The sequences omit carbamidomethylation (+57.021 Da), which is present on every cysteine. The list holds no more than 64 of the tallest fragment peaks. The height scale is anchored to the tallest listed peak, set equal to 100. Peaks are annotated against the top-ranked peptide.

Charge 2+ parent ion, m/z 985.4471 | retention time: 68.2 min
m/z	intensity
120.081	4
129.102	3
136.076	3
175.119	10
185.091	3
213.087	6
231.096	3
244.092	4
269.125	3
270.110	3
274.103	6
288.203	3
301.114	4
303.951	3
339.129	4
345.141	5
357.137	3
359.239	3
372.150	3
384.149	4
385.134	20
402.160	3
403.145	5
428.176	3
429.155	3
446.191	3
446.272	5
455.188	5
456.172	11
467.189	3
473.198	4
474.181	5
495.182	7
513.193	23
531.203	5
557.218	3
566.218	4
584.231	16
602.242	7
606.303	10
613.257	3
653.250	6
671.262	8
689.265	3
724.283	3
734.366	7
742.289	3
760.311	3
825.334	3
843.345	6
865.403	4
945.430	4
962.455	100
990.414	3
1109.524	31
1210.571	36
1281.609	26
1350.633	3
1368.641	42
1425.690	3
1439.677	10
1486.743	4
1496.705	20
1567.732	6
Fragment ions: {"175.119": "y1 +R", "288.203": "y2 +L", "359.239": "y3 +A", "446.272": "y4 +S", "606.303": "y5 +C", "734.366": "y6 +Q", "865.403": "y7 +M", "962.455": "y8 +P", "1109.524": "y9 +F", "1210.571": "y10 +T", "1281.609": "y11 +A", "1368.641": "y12 +S", "1439.677": "y13 +A", "1496.705": "y14 +G", "1567.732": "y15 +A", "231.096": "b2 +ET", "403.145": "b4 +GD", "474.181": "b5 +A", "531.203": "b6 +G", "602.242": "b7 +A", "760.311": "b9 +SA", "945.430": "y8-NH3", "1350.633": "y12-H2O", "213.087": "b2-H2O", "270.110": "b3-H2O", "385.134": "b4-H2O", "456.172": "b5-H2O", "513.193": "b6-H2O", "584.231": "b7-H2O", "671.262": "b8-H2O", "843.345": "b10-H2O", "990.414": "b11-H2O", "446.191": "a5", "244.092": "int. GDA", "274.103": "int. TGD", "301.114": "int. GDAG", "345.141": "int. TGDA", "120.081": "immonium F"}
Candidate: ETGDAGASATFPMQCSALR, very high, 99%
Modifications: only the fixed ones | Monoisotopic mass: 1968.8670 Da | Cleavages seen: 16 of 18 | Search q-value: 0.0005 | Measured neutral mass: 1968.880 Da | Peptide ends: one end was not made by the enzyme

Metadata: The biological source of the sample is Homo sapiens. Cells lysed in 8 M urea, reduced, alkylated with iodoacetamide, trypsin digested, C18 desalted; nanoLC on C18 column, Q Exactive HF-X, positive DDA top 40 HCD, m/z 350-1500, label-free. Sample conditions: run type: blank. Protease: trypsin. Ions fragmented via HCD.